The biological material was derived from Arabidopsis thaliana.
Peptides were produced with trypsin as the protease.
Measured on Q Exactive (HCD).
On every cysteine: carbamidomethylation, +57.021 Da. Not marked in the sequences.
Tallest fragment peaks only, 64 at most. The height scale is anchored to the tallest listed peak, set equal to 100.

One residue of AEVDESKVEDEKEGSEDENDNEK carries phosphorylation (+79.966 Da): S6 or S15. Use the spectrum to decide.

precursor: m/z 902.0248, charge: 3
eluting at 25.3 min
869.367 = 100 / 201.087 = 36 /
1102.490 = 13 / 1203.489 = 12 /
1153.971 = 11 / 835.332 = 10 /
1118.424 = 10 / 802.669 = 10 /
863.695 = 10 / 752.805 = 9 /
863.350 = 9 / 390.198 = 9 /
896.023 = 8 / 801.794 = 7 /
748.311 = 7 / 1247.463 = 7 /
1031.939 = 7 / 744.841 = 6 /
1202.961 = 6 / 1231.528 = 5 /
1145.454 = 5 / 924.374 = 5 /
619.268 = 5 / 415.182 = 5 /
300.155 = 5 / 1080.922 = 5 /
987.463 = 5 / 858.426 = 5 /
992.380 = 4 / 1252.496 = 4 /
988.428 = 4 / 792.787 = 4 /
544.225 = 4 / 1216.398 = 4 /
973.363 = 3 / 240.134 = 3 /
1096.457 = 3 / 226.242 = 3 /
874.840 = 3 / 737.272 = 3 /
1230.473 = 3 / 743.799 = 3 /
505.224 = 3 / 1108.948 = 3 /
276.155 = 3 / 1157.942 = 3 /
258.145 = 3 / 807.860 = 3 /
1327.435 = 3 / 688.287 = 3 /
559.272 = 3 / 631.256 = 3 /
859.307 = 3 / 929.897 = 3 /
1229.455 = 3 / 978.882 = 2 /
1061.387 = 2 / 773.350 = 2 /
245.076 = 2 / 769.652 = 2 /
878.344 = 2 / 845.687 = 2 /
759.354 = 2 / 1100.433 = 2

Placement on S15 fits b13 2+ at 744.841, y13 2+ at 801.794 and b10 at 1102.490; placement on S6 does not. Assigned site S15: AEVDESKVEDEKEGS(+79.97)EDENDNEK.

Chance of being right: 99%
Fragment assignments:
ion	m/z
y2	276.155
y3	390.198
y4	505.224
y5	619.268
y6	748.311
y8	992.380
y10	1216.398
y12 2+	737.272
y13 2+	801.794
y14 2+	859.307
y16 2+	973.363
y18 2+	1080.922
y19 2+	1145.454
y20 2+	1202.961
y21 2+	1252.496
y21 3+	835.332
y22 3+	878.344
b2	201.087
b3	300.155
b4	415.182
b5	544.225
b6	631.256
b7	759.354
b8	858.426
b9	987.463
b10	1102.490
b11	1231.528
b13 2+	744.841
b14 2+	773.350
b17 2+	978.882
b19 2+	1100.433
b20 2+	1157.942
y2-H2O	258.145
y10-H3PO4	1118.424
y11-H3PO4	1247.463
y11-H2O	1327.435
y12-H3PO4 2+	688.287
y13-H3PO4 2+	752.805
y13-H2O 2+	792.787
y15-H3PO4 2+	874.840
y16-H3PO4 2+	924.374
y17-H3PO4 2+	988.428
y18-H3PO4 2+	1031.939
y19-H3PO4 2+	1096.457
y20-H3PO4 2+	1153.971
b15-H3PO4 2+	807.860
b17-H3PO4 2+	929.897
b20-H3PO4 2+	1108.948
p-H3PO4 3+	869.367
p-H2O 3+	896.023
int DE	245.076